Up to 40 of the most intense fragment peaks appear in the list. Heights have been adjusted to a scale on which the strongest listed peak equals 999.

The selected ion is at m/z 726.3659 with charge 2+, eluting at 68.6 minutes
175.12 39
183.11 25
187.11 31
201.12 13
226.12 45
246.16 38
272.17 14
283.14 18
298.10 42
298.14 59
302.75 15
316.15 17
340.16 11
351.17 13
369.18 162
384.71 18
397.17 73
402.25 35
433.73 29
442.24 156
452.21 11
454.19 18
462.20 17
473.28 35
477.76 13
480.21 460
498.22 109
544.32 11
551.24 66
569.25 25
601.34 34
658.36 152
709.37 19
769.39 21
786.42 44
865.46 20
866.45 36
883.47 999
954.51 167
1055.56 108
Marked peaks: 175.12 -> y1; 183.11 -> int(VT-H2O); 201.12 -> int(VT); 226.12 -> int(PQ); 246.16 -> y2; 283.14 -> int(PQG); 298.10 -> b3; 298.14 -> int(DVT-H2O); 316.15 -> int(DVT); 340.16 -> int(PQGG); 369.18 -> a4; 397.17 -> b4; 402.25 -> y4; 433.73 -> y10-NH3++; 442.24 -> y10++; 473.28 -> y5; 477.76 -> y11++; 480.21 -> b5-H2O; 498.22 -> b5; 544.32 -> y6; 551.24 -> b6-H2O; 569.25 -> b6; 601.34 -> y7; 658.36 -> y8; 769.39 -> y9-NH3; 786.42 -> y9; 866.45 -> y10-NH3; 883.47 -> y10; 954.51 -> y11; 1055.56 -> y12
Rank 1: [Gln->pyro-Glu]-QADVTAPQGGAAGVAR
Est. probability: 0.99
Modifications: cyclisation to pyroglutamate on the N-terminus; Chemical formula: C60H98N20O22; Intensity explained: 95%; Cleavages seen: 12 of 15; Organism: Chlamydomonas reinhardtii

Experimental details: The biological material was derived from Chlamydomonas reinhardtii. Cell lysis, protein N-termini and lysines butyrylated with light (wild type) or heavy 13C4 (mutant) NHS-butyrate, 1:1 mixing, ArgC-like trypsin digestion, SCX N-terminal peptide enrichment, methionine oxidation; nanoLC C18, Q Exactive HF DDA top-8. Enzyme: trypsin. Tandem mass spectra were obtained on Q Exactive HF by means of HCD fragmentation.